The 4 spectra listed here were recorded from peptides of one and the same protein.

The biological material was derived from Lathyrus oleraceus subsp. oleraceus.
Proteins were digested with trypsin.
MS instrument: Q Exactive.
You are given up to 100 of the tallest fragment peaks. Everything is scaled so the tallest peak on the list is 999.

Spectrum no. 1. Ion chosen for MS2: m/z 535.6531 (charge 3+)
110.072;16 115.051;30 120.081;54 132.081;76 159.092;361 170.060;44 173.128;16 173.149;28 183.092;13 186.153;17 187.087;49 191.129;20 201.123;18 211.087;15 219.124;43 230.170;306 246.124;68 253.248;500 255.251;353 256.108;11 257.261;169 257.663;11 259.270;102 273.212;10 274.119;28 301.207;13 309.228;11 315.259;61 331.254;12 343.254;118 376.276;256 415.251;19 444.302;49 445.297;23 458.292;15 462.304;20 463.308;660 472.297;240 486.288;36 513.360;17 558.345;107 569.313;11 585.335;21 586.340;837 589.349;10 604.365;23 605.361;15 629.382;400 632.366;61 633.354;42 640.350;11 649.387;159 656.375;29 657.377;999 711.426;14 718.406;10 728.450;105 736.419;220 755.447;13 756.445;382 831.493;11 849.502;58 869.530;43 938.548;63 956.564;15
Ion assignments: 376.276 y1 | 463.308 y2 | 649.387 y3 | 736.419 y4 | 849.502 y5 | 343.254 b1 | 472.297 b2 | 586.340 b3 | 657.377 b4 | 756.445 b5 | 869.530 b6 | 956.564 b7 | 445.297 y2-H2O | 632.366 y3-NH3 | 718.406 y4-H2O | 831.493 y5-H2O | 569.313 b3-NH3 | 640.350 b4-NH3 | 938.548 b7-H2O | 315.259 a1 | 444.302 a2 | 558.345 a3 | 629.382 a4 | 728.450 a5 | 173.128 int. LS-CO | 201.123 int. LS | 246.124 int. SW-CO | 256.108 int. SW-H2O | 274.119 int. SW | 159.092 imm. W | 230.170 whole tag
Leading candidate: (tmt)-LENAVLSWSK(tmt)
Estimated confidence: very high

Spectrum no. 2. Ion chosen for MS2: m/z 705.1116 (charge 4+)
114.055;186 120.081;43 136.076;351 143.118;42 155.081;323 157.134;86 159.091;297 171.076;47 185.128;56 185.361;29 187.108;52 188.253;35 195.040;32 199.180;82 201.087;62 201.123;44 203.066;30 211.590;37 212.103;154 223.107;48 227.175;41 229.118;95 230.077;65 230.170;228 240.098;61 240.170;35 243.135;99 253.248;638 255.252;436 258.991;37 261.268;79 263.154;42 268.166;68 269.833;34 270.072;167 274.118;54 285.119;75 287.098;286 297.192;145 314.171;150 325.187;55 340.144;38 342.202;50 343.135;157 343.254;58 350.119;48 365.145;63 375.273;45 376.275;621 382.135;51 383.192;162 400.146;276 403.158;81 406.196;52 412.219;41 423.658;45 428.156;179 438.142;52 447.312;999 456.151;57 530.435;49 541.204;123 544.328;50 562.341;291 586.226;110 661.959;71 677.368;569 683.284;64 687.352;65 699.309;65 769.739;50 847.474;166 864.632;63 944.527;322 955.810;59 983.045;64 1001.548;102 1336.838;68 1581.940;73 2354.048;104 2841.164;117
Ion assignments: 376.275 y1 | 447.312 y2 | 562.341 y3 | 677.368 y4 | 847.474 y6 | 944.527 y7 | 1001.548 y8 | 114.055 b1 | 171.076 b2 | 285.119 b3 | 400.146 b4 | 586.226 b5 | 699.309 b6 | 544.328 y3-H2O | 382.135 b4-H2O | 155.081 int. GP | 157.134 int. AI-CO | 185.128 int. AI | 199.180 int. IL-CO | 201.087 int. EA | 201.123 int. LD-CO | 212.103 int. GPG | 227.175 int. IL | 229.118 int. LD | 230.077 int. ND | 243.135 int. LE | 268.166 int. PGL | 287.098 int. GND | 314.171 int. LEA | 325.187 int. GPGL | 342.202 int. ILD | 365.145 int. NSY | 383.192 int. PGLD | 406.196 int. YLE | 136.076 imm. Y | 159.091 imm. W | 230.170 whole tag
Leading candidate: (ac)-AGNDWLNSYLEAILDVGPGLDDAK(tmt)
Estimated confidence: very high

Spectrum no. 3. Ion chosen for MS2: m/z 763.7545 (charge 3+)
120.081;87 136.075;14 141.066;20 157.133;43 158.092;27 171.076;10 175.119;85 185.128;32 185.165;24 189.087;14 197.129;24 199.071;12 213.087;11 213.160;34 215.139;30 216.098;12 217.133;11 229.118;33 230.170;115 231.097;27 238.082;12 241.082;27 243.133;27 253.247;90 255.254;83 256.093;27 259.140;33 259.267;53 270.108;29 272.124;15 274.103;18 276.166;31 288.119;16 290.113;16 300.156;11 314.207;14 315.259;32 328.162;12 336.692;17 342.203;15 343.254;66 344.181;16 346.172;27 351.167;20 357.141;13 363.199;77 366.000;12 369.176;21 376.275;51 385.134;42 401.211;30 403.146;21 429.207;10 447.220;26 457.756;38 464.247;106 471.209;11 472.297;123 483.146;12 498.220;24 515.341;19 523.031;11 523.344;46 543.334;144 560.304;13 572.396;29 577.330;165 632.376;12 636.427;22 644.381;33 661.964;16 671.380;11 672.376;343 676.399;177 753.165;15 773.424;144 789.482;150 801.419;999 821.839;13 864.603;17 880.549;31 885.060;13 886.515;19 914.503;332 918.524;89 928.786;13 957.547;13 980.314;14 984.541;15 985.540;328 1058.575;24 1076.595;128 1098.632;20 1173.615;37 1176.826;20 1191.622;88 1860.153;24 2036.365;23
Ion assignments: 175.119 y1 | 276.166 y2 | 363.199 y3 | 464.247 y4 | 577.330 y5 | 676.399 y6 | 789.482 y7 | 918.524 y8 | 1076.595 y10 | 1191.622 y11 | 343.254 b1 | 472.297 b2 | 543.334 b3 | 672.376 b4 | 801.419 b5 | 914.503 b6 | 985.540 b7 | 1098.632 b8 | 158.092 y1-NH3 | 259.140 y2-NH3 | 346.172 y3-NH3 | 447.220 y4-NH3 | 560.304 y5-NH3 | 1058.575 y10-H2O | 1173.615 y11-H2O | 315.259 a1 | 515.341 a3 | 644.381 a4 | 773.424 a5 | 957.547 a7 | 157.133 int. LA-CO | 171.076 int. TS-H2O | 185.128 int. LA | 185.165 int. IV-CO | 189.087 int. TS | 197.129 int. IT-H2O | 213.087 int. TE-H2O | 213.160 int. IV | 215.139 int. IT | 229.118 int. LD | 231.097 int. TE | 243.133 int. EL | 256.093 int. DGT-H2O | 270.108 int. GTE-H2O | 274.103 int. DGT | 288.119 int. GTE | 300.156 int. ALD | 314.207 int. VIT | 342.203 int. EIV | 344.181 int. TEI | 403.146 int. DGTE | 230.170 whole tag
Leading candidate: (tmt)-IEAEELALDGTEIVITSTR
Estimated confidence: very high

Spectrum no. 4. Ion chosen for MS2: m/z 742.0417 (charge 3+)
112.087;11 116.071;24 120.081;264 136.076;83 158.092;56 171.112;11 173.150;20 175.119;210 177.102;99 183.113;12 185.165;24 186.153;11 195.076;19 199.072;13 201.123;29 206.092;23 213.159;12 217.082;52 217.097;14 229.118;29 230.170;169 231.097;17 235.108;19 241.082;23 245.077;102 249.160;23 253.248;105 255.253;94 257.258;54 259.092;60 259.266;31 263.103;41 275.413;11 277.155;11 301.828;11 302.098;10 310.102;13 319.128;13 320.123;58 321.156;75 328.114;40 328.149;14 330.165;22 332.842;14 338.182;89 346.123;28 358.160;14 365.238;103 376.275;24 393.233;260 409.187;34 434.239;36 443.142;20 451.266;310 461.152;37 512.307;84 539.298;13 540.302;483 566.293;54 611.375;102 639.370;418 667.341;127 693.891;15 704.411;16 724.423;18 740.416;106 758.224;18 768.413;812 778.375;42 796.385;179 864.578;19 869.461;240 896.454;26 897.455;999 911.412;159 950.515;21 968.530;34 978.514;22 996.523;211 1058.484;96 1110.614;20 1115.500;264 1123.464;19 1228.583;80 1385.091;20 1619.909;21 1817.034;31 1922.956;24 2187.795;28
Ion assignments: 175.119 y1 | 338.182 y2 | 451.266 y3 | 566.293 y4 | 667.341 y5 | 796.385 y6 | 911.412 y7 | 1058.484 y8 | 1115.500 y9 | 1228.583 y10 | 393.233 b1 | 540.302 b2 | 639.370 b3 | 768.413 b4 | 897.455 b5 | 996.523 b6 | 158.092 y1-NH3 | 321.156 y2-NH3 | 434.239 y3-NH3 | 778.375 y6-H2O | 978.514 b6-H2O | 365.238 a1 | 512.307 a2 | 611.375 a3 | 740.416 a4 | 869.461 a5 | 968.530 a6 | 171.112 int. IG | 185.165 int. VI-CO | 199.072 int. TD-H2O | 201.123 int. VE-CO | 213.159 int. VI | 217.082 int. TD | 229.118 int. VE | 231.097 int. ET | 235.108 int. FD-CO | 241.082 int. EE-H2O | 245.077 int. DE | 249.160 int. LY-CO | 259.092 int. EE | 263.103 int. FD | 277.155 int. LY | 320.123 int. GFD | 328.114 int. DET-H2O | 330.165 int. TDL | 346.123 int. DET | 358.160 int. VEE | 461.152 int. DETD | 112.087 imm. R-NH3 | 120.081 imm. F | 136.076 imm. Y | 230.170 whole tag
Leading candidate: (tmt)-YFVEEVIGFDETDLYR
Estimated confidence: very high

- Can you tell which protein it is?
  Sucrose-phosphate synthase (KIW84_041248, A0A9D4X7K4, Pisum sativum).

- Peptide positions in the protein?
  AGNDWLNSYLEAILDVGPGLDDAK (2-25), YFVEEVIGFDETDLYR (41-56), IEAEELALDGTEIVITSTR (375-393), LENAVLSWSK (742-751).

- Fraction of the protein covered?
  The peptides cover 69 of the 1065 residues, i.e. 6%.